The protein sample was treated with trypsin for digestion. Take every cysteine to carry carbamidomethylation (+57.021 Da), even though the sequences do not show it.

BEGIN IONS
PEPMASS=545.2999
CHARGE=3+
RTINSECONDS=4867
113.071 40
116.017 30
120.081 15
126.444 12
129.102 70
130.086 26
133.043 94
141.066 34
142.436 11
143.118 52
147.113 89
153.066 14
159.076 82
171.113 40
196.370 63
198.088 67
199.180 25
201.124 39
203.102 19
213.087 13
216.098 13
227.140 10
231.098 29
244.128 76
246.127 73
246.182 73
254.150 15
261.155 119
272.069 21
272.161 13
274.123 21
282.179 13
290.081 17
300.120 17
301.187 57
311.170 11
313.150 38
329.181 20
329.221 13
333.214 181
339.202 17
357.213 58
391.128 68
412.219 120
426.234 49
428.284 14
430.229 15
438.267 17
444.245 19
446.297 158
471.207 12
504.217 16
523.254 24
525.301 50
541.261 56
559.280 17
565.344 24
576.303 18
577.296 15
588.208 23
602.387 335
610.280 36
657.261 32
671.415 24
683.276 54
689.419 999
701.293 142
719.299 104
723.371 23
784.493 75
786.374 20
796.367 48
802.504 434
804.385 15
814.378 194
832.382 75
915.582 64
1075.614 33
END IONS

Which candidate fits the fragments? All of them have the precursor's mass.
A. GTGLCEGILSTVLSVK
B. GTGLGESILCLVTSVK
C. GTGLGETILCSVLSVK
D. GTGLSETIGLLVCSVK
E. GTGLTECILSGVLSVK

The answer is GTGLTECILSGVLSVK, option E.

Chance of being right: 99%
Peaks accounted for:
147.11  y1
246.18  y2
333.21  y3
446.30  y4
602.39  y6
689.42  y7
802.50  y8
915.58  y9
1075.61  y10
159.08  b2
216.10  b3
329.18  b4
430.23  b5
719.30  b7
832.38  b8
129.10  y1-H2O
130.09  y1-NH3
428.28  y4-H2O
671.42  y7-H2O
784.49  y8-H2O
141.07  b2-H2O
198.09  b3-H2O
311.17  b4-H2O
412.22  b5-H2O
541.26  b6-H2O
701.29  b7-H2O
814.38  b8-H2O
301.19  a4
143.12  internal-GL-CO
171.11  internal-GL
201.12  internal-LS
203.10  internal-TE-CO
213.09  internal-TE-H2O
231.10  internal-TE
244.13  internal-SGV
246.13  internal-CI-CO
254.15  internal-TGL-H2O
272.07  internal-EC-H2O
272.16  internal-TGL
274.12  internal-CI
290.08  internal-EC
357.21  internal-LSGV
391.13  internal-TEC
133.04  C(cam) immonium